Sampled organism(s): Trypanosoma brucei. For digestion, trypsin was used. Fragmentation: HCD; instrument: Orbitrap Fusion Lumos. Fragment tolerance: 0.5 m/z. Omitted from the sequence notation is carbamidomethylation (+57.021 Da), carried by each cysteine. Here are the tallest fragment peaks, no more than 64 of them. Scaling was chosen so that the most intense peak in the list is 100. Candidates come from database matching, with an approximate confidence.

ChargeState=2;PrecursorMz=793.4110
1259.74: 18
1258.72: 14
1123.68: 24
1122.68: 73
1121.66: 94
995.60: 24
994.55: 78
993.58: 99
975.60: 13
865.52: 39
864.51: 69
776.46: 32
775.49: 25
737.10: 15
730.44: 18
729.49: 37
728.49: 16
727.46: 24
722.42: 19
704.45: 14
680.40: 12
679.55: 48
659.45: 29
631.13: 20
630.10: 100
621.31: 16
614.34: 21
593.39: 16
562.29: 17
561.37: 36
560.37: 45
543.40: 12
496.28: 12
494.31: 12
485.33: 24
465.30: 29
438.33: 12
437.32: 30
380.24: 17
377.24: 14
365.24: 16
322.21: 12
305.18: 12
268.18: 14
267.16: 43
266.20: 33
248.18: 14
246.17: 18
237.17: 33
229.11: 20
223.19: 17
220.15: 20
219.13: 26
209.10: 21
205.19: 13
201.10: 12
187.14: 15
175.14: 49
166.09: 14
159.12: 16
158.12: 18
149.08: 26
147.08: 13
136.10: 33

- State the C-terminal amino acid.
  Arginine [R].

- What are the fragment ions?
  136.10 -> imm(Y) | 158.12 -> y1-17 | 175.14 -> y1 | 201.10 -> a2 | 229.11 -> b2 | 305.18 -> y2-17 | 322.21 -> y2 | 437.32 -> a4 | 465.30 -> b4 | 485.33 -> y3 | 593.39 -> b5 | 614.34 -> y4 | 630.10 -> y9(2+) | 679.55 -> y10(2+) | 704.45 -> b6-18 | 722.42 -> b6 | 727.46 -> y5 | 737.10 -> y11(2+) | 864.51 -> y6 | 865.52 -> y6 isotope | 993.58 -> y7 | 994.55 -> y7 isotope | 1121.66 -> y8 | 1122.68 -> y8 isotope | 1258.72 -> y9

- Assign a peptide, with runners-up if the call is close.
    LDVHKEHLEYFR (0.99)

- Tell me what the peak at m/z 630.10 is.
  The ion y9(2+) gives the peak at m/z 630.10; it corresponds to the last 9 residues (HKEHLEYFR), charge 2+.